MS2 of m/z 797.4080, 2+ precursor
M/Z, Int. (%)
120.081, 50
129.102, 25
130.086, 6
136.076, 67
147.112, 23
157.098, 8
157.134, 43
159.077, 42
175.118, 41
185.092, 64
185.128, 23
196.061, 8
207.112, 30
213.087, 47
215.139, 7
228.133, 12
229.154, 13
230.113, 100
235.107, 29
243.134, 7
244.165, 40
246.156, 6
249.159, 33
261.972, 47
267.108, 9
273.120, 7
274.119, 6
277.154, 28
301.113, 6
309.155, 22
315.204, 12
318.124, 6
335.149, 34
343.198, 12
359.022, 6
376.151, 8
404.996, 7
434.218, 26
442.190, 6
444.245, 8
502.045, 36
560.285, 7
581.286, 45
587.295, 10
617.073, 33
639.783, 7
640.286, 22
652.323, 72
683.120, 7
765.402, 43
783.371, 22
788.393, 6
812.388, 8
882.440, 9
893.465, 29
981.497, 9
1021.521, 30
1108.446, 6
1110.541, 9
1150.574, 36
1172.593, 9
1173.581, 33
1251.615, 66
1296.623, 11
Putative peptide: TGALTEQQIAFVC(+57.02)R
Est. probability: 0.99
Molecular formula: C68H112N20O22S; Calculated monoisotopic mass: 1592.7981 Da; Intensity explained: 47%; From protein: Mitogen-activated protein kinase kinase kinase kinase (TRIADDRAFT_51772, B3RKU7); Location: 101-114; Observed mass: 1592.801 Da; Residues the ladder does not order: T1-G2
Fragment assignments: {"120.081": "Imm-F", "157.134": "internal AL-CO", "159.077": "b2", "175.118": "y1", "185.128": "internal AL", "215.139": "internal LT", "230.113": "b3", "315.204": "a4", "318.124": "y2-NH3", "335.149": "y2", "343.198": "b4", "434.218": "y3", "444.245": "b5", "581.286": "y4", "652.323": "y5", "765.402": "y6", "788.393": "prec-H2O(2+)", "893.465": "y7", "1021.521": "y8", "1150.574": "y9", "1251.615": "y10"}

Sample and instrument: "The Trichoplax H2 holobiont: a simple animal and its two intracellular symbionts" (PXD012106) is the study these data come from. The material is from Trichoplax sp. H2. Sample conditions: material: whole animals. enzyme=trypsin. Recorded with HCD fragmentation (instrument: Q Exactive).